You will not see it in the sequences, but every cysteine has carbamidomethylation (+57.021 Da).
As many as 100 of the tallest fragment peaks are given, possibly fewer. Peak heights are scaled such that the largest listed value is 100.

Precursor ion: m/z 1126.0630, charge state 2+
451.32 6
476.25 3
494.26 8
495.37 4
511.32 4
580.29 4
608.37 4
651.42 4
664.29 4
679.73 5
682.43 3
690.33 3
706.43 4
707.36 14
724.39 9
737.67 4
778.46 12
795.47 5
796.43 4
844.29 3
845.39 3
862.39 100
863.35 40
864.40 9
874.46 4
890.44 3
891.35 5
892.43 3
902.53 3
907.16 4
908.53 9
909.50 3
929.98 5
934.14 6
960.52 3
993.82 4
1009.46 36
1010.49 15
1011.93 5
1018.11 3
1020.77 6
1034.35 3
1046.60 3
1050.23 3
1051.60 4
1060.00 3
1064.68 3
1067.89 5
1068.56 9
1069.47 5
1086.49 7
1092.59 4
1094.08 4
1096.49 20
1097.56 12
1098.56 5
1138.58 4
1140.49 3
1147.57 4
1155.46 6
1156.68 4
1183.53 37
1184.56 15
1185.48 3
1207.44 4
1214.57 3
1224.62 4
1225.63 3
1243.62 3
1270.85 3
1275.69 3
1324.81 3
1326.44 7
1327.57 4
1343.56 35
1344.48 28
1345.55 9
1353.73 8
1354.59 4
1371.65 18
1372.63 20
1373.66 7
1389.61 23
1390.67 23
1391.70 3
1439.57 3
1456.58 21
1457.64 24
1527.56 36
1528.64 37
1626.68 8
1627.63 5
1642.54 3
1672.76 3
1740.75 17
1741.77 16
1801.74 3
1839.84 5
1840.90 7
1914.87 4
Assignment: NPSLVNVALCSSFPNAEIYR 99%
Monoisotopic mass: 2250.1103 Da | Mass error: +0.5 ppm | Intensity explained: 78% | Bonds covered: 13 of 19 | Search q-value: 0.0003
Fragment ions: 862.39 (y7); 863.35 (y7 iso1); 1528.64 (y13 iso1); 1183.53 (y10); 1527.56 (y13); 1009.46 (y8); 1343.56 (y11); 1344.48 (y11 iso1); 1457.64 (y12 iso1); 1390.67 (b13 iso1); 1389.61 (b13); 1456.58 (y12); 1372.63 (b13-NH3); 1096.49 (y9); 1371.65 (b13-H2O); 1740.75 (y15); 1741.77 (y15 iso1); 1184.56 (y10 iso1); 1010.49 (y8 iso1); 707.36 (b7-NH3); 1097.56 (y9 iso1); 778.46 (b8-NH3); 1068.56 (b10); 724.39 (b7); 908.53 (b9); 494.26 (b5-NH3); 1626.68 (y14); 1373.66 (b13-NH3 iso1); 1326.44 (y11-NH3); 1155.46 (b11); 451.32 (y3); 891.35 (b9-NH3); 1839.84 (y16); 1627.63 (y14 iso1); 1069.47 (b10 iso1); 795.47 (b8); 608.37 (b6-NH3); 651.42 (y5); 511.32 (b5); 1138.58 (b11-NH3); 1224.62 (b12-H2O); 706.43 (b7-H2O); 580.29 (y4); 1327.57 (y11-NH3 iso1); 844.29 (y7-H2O); 909.50 (b9 iso1); 1439.57 (y12-NH3); 890.44 (b9-H2O); 892.43 (b9-NH3 iso1); 1214.57 (a12)

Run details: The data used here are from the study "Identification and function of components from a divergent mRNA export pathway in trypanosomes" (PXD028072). Species of origin: Trypanosoma cruzi Dm28c. Conditions of this sample: strain: Dm28c; treatment: pull-down bait TcSub2. Proteins were subjected to digestion with trypsin. The spectra were recorded on LTQ Orbitrap XL ETD. Fragment masses are of low resolution, good to about 0.5 m/z.